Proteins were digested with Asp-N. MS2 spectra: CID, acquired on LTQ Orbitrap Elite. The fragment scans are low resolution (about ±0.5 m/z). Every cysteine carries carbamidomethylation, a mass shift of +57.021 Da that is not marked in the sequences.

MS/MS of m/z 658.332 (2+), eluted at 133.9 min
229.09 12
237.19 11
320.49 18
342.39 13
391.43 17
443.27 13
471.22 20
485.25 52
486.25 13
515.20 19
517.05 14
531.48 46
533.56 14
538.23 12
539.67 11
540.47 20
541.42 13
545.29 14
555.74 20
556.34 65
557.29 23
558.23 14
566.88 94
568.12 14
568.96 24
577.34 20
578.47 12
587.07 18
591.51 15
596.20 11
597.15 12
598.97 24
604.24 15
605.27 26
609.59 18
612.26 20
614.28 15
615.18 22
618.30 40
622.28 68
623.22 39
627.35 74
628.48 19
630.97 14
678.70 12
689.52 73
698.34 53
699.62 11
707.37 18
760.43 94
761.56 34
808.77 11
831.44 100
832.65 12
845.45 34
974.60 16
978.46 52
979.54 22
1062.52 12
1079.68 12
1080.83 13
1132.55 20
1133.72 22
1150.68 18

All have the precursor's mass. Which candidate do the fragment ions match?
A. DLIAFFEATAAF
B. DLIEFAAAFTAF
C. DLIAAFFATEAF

B = DLIEFAAAFTAF.

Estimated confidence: firm
Identified fragments: 229.09 [b2] | 237.19 [y2] | 443.27 [a4] | 471.22 [b4] | 485.25 [y4] | 486.25 [y4 M+1] | 556.34 [y5] | 557.29 [y5 M+1] | 618.30 [b5] | 627.35 [y6] | 628.48 [y6 M+1] | 698.34 [y7] | 760.43 [b7] | 761.56 [b7 M+1] | 831.44 [b8] | 845.45 [y8] | 974.60 [y9] | 978.46 [b9] | 979.54 [b9 M+1] | 1079.68 [b10] | 1132.55 [b11-H2O] | 1150.68 [b11]